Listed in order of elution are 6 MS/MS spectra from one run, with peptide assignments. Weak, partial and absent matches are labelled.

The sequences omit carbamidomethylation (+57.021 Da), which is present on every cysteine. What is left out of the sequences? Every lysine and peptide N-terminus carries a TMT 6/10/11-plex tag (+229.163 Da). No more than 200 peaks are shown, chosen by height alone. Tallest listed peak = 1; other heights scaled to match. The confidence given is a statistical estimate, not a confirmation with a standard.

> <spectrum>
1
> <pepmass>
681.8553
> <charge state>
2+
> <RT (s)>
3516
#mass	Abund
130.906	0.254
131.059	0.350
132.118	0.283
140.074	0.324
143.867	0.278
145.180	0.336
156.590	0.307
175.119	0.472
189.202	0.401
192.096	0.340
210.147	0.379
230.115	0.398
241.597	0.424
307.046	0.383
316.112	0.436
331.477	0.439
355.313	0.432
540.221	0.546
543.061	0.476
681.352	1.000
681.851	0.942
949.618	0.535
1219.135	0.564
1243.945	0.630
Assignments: none made
Best match: unidentified
Measured neutral mass: 1361.696 Da

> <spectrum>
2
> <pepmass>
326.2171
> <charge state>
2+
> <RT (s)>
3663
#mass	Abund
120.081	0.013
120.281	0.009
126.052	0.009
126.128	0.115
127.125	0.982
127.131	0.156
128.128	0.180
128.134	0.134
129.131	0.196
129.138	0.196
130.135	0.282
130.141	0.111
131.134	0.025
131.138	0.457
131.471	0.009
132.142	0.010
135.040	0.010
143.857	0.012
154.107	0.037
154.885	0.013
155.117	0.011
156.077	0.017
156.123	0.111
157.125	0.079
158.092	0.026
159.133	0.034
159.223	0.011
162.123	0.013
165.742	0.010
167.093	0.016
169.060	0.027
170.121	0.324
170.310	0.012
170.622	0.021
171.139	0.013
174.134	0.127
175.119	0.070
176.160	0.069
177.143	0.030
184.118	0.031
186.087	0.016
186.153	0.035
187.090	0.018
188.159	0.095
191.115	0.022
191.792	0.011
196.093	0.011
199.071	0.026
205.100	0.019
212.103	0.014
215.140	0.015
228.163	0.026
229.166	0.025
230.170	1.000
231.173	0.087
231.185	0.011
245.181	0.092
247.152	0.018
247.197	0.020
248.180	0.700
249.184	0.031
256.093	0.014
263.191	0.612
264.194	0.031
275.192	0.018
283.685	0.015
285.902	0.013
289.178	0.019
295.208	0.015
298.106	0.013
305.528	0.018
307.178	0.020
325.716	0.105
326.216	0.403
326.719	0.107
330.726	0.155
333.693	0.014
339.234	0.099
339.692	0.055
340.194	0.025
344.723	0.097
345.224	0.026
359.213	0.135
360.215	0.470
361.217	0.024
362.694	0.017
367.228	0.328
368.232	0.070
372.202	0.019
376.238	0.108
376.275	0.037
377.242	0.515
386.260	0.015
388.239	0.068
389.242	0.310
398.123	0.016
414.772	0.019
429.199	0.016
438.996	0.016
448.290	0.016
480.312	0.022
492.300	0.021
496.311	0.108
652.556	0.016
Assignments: none made
Best match: no peptide assigned
Measured neutral mass: 650.420 Da

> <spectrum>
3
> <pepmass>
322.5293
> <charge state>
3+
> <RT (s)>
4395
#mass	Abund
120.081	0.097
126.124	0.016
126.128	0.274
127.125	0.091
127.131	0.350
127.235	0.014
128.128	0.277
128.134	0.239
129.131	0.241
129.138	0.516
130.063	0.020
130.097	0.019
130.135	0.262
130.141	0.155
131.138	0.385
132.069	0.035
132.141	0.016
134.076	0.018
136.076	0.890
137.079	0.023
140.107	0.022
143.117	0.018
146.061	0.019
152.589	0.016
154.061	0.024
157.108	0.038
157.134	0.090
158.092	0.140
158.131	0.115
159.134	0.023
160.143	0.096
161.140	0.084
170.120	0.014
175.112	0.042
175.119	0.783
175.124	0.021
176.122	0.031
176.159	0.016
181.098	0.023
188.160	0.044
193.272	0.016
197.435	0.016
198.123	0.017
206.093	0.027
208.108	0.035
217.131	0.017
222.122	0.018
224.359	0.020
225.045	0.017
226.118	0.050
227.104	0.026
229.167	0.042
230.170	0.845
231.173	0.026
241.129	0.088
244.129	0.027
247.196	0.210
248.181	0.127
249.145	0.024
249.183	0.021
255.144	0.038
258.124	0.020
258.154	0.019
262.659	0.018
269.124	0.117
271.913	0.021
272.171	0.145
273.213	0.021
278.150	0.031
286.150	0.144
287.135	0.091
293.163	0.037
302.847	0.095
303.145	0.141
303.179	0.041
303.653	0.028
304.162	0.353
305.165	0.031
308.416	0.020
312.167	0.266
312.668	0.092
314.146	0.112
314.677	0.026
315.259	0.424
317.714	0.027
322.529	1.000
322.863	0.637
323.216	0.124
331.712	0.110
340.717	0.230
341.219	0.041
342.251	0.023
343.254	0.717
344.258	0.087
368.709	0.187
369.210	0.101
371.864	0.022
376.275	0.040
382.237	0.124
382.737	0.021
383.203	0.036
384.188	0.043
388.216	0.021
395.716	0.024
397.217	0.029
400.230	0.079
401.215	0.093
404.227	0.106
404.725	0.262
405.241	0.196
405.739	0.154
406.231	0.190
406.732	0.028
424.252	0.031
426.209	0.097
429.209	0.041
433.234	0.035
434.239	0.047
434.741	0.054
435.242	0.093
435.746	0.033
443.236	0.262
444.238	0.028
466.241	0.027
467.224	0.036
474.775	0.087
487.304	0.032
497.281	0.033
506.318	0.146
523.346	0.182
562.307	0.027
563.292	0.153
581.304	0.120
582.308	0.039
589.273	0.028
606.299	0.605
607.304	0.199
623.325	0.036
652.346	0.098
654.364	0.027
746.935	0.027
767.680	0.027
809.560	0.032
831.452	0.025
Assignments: none made
Best match: none found
Measured neutral mass: 964.566 Da

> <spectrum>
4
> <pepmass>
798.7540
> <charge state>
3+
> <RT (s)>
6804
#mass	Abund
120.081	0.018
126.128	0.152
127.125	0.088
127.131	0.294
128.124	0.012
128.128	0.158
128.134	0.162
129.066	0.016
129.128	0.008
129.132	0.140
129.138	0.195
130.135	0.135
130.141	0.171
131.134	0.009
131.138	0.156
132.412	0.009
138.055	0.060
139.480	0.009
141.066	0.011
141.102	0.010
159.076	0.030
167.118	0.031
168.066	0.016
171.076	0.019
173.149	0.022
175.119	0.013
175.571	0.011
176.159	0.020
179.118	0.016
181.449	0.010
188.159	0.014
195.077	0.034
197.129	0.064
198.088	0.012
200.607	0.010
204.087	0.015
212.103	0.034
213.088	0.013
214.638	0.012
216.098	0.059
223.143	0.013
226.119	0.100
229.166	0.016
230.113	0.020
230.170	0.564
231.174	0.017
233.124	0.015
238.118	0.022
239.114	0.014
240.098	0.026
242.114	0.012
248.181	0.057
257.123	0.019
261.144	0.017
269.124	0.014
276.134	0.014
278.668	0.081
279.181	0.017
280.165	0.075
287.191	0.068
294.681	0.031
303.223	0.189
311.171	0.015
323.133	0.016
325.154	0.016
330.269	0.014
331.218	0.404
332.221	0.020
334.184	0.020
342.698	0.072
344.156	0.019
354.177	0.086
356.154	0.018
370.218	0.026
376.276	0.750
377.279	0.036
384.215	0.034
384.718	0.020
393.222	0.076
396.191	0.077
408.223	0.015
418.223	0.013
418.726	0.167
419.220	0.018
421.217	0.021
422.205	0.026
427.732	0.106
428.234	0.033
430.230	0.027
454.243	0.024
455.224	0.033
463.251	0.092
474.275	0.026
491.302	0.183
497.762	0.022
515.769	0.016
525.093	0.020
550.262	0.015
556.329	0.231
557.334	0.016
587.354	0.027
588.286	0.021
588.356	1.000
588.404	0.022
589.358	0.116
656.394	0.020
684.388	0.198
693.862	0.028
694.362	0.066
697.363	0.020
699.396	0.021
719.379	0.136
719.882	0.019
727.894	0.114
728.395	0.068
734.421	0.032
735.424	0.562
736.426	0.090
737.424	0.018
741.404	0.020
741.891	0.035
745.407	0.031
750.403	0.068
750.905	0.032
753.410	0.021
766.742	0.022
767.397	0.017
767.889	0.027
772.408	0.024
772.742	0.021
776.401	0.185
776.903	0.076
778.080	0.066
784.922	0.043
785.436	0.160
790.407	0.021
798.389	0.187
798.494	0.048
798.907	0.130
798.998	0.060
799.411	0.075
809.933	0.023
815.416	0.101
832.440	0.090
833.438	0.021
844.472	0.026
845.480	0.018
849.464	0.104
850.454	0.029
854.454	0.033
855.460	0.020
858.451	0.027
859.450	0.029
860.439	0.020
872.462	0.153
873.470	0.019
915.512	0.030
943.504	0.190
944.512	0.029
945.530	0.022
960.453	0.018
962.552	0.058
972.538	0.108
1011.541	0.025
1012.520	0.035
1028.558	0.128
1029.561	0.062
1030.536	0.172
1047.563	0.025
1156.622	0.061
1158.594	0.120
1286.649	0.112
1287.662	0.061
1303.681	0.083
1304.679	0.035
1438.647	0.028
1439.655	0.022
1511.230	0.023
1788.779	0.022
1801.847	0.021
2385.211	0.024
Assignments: none made
Best match: no peptide assigned
Measured neutral mass: 2393.240 Da

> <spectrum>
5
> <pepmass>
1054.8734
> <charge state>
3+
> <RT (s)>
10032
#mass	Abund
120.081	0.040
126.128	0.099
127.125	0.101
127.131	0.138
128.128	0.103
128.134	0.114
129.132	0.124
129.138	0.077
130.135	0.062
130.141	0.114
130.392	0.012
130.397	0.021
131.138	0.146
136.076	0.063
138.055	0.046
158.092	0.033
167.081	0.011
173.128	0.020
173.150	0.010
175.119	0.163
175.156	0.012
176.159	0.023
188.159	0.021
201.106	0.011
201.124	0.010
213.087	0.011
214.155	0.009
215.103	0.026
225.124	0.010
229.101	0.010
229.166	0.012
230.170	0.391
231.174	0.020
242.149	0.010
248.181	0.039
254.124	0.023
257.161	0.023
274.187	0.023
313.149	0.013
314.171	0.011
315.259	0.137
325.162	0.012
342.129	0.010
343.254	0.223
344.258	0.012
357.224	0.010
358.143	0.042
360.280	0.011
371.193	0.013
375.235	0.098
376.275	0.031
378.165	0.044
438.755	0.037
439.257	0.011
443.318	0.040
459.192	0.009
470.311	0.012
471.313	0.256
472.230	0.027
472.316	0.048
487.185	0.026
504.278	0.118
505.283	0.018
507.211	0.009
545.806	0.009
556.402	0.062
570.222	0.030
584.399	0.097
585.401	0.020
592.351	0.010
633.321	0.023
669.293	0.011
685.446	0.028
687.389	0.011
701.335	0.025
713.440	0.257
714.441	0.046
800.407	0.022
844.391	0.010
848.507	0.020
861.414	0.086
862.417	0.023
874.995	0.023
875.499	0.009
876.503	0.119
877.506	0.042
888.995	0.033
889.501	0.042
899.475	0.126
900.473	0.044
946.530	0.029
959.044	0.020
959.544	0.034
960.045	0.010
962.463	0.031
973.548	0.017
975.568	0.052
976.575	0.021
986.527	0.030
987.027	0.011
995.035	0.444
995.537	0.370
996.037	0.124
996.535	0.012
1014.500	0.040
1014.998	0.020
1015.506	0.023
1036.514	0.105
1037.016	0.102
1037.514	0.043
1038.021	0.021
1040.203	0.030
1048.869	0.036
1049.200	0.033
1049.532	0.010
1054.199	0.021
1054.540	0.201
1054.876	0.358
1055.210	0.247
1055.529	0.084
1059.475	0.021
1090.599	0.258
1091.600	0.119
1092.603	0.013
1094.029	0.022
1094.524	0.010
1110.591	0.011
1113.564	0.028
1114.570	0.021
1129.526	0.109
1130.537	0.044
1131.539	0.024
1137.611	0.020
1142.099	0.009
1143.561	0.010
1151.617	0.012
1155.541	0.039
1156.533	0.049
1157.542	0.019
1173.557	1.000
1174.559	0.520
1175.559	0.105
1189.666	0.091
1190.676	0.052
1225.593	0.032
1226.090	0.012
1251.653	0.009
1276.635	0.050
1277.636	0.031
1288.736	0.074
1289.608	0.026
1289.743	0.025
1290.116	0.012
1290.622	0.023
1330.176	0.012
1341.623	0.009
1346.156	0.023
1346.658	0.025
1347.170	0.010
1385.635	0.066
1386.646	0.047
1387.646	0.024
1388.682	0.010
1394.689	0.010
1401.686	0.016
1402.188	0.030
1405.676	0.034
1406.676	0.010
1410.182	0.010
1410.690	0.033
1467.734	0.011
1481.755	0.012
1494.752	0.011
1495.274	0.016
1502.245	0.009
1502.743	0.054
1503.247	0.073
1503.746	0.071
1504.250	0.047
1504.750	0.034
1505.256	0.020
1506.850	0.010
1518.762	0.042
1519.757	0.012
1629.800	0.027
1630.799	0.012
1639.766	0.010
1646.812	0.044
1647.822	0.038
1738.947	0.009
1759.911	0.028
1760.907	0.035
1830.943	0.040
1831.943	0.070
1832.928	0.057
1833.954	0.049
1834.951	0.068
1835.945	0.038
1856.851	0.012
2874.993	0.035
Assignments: none made
Best match: not identified
Measured neutral mass: 3161.598 Da

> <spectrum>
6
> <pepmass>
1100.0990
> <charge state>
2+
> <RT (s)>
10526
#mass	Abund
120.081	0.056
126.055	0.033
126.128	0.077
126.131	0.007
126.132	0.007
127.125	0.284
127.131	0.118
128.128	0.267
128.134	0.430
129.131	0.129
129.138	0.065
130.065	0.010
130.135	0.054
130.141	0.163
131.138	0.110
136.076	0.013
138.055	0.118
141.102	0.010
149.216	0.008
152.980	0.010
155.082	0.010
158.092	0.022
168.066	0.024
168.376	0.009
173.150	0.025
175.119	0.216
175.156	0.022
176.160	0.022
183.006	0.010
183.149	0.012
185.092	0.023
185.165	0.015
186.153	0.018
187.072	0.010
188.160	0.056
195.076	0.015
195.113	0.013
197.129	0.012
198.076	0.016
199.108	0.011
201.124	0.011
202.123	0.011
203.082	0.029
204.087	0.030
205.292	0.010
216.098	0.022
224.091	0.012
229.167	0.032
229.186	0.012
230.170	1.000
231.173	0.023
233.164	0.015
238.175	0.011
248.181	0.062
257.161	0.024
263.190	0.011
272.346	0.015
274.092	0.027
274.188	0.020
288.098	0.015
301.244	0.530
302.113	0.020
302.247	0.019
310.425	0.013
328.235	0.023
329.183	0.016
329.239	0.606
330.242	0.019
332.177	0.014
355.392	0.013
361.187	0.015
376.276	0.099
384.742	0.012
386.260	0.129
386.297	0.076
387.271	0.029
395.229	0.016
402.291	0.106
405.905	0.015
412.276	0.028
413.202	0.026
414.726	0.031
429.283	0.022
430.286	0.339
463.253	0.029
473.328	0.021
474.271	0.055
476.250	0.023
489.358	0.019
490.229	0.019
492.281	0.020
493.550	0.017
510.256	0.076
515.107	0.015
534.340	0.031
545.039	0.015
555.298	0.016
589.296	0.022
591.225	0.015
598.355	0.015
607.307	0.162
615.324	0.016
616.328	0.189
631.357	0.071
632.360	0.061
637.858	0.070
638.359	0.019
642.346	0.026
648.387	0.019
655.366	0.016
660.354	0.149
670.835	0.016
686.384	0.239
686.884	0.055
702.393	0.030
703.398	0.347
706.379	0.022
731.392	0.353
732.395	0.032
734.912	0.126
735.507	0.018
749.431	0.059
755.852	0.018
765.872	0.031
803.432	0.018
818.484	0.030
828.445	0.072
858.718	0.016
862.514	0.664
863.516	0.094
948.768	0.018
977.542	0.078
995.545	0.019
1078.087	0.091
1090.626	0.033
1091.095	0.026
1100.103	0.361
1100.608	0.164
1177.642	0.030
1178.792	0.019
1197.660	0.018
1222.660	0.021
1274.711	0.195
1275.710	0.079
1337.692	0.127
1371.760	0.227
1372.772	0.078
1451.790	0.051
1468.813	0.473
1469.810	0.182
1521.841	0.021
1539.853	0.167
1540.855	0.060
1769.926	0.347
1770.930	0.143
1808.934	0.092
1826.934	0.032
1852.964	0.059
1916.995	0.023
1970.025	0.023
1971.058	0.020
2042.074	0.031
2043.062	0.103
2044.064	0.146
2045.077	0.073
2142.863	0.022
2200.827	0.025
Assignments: none made
Best match: none found
Measured neutral mass: 2198.183 Da

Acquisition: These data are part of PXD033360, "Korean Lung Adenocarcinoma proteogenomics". Source species: Homo sapiens. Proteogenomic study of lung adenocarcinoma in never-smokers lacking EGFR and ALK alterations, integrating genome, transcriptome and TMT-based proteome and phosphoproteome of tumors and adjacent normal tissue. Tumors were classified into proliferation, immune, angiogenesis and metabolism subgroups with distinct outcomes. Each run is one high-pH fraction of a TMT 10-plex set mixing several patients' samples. Sample details: material: lung tissue; clinical group: never-smoker lung adenocarcinoma without EGFR or ALK alteration; extract: tryptic peptides, high-pH reversed-phase fraction, global proteome; fraction: 20. Proteins were cut into peptides with trypsin. For these measurements the instrument was Q Exactive and fragmentation was done by HCD.